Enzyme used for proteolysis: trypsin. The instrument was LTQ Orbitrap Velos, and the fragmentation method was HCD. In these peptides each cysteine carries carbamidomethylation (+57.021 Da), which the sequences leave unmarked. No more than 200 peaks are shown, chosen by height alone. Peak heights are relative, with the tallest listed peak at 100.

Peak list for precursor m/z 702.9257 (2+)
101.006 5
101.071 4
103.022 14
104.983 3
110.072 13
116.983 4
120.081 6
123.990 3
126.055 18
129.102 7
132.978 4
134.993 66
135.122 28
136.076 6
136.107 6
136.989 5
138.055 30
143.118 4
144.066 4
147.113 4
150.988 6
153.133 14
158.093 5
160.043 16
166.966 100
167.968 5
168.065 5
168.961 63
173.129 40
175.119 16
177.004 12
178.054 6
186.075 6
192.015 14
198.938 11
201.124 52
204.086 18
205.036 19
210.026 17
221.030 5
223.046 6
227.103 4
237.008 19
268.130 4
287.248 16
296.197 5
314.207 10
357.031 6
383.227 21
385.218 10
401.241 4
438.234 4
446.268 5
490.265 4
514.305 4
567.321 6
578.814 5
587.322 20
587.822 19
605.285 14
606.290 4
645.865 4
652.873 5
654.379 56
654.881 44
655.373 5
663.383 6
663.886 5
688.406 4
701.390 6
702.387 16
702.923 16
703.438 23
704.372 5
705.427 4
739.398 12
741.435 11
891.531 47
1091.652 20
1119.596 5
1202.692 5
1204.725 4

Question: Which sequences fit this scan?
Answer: SLLSLPEK(+6)EDK(+6)K(+6), probability 99%

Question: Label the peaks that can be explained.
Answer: 153.133 is y1 +K(+6), 287.248 is y2 +K(+6), 891.531 is y7, 446.268 is y7 2+, 1091.652 is y9 +SL, 1204.725 is y10 +L, 201.124 is b2 +SL, 314.207 is b3 +L, 401.241 is b4 +S, 135.122 is y1-H2O, 136.107 is y1-NH3, 296.197 is b3-H2O, 383.227 is b4-H2O, 173.129 is a2, 702.923 is p 2+, 490.265 is internal PEK(+6)E, 605.285 is internal PEK(+6)ED, 606.290 is internal PEK(+6)ED 13C

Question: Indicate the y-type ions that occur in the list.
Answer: y1, y2, y7, y9 and y10.

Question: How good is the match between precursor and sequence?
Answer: The calculated m/z comes out at 702.9258, for an error of -0.1 ppm.

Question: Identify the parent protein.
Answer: Cell division cycle and apoptosis regulator protein 1 (Ccar1, Q8CH18), residues 786 to 797.